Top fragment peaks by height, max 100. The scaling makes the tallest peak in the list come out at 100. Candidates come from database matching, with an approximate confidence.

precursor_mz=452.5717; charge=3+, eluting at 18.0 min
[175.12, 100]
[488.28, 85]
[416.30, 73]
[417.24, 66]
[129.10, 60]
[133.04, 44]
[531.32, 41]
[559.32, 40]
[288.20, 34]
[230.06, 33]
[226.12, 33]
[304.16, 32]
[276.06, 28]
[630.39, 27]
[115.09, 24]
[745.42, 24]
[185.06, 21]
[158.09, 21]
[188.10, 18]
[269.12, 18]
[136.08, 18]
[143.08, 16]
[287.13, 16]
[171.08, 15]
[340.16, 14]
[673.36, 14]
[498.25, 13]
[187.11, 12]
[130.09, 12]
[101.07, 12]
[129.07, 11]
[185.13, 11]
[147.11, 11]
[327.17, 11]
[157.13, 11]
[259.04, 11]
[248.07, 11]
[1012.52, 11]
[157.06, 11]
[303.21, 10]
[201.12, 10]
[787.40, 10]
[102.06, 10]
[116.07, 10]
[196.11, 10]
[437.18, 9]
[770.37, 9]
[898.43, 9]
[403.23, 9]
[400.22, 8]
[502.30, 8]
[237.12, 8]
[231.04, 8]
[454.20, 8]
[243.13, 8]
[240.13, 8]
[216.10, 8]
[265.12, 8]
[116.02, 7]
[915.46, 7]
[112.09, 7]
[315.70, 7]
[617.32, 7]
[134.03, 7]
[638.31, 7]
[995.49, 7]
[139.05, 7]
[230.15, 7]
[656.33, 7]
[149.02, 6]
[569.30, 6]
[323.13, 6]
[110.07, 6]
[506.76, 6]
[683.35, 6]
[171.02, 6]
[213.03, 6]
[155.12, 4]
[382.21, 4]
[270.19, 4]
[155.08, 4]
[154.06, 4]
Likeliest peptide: NTKPQNNAALER
How sure: confident
Modifications: none
Elemental formula: C55H94N20O20
Calculated monoisotopic mass: 1354.6953 Da
Mass error: -1.5 ppm
Matched intensity: 41%
Backbone bonds with an ion: 10 of 11
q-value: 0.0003
Explained peaks: y1 = 175.12, y4 = 488.28, y3 = 417.24, y5 = 559.32, y2 = 304.16, y1-NH3 = 158.09, a2 = 188.10, y2-NH3 = 287.13, internal PQN = 340.16, y6 = 673.36, y9-NH3²⁺ = 498.25, Imm-Q = 101.07, b3-NH3 = 327.17, y9 = 1012.52, y7 = 787.40, Imm-E = 102.06, y7-NH3 = 770.37, y8-NH3 = 898.43, y3-NH3 = 400.22, internal PQNN = 454.20, b2 = 216.10, y8 = 915.46, Imm-R-NH3 = 112.09, y9-NH3 = 995.49, y6-NH3 = 656.33, b5 = 569.30, y9²⁺ = 506.76, b6 = 683.35
Probably co-isolated: C(cam)DVDIRK (2+), giving y1 = 147.11, b2 = 276.06, y2 = 303.21, y3 = 416.30, y4 = 531.32, y5 = 630.39, y6 = 745.42

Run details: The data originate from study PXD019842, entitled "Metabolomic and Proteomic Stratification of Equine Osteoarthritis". Species sampled: Equus caballus. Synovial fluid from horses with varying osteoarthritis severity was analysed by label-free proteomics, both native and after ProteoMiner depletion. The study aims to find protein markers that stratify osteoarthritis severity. Sample conditions: material: synovial fluid; extract: ProteoMiner depleted. Digestion protease: trypsin. The peptides were measured on Q Exactive.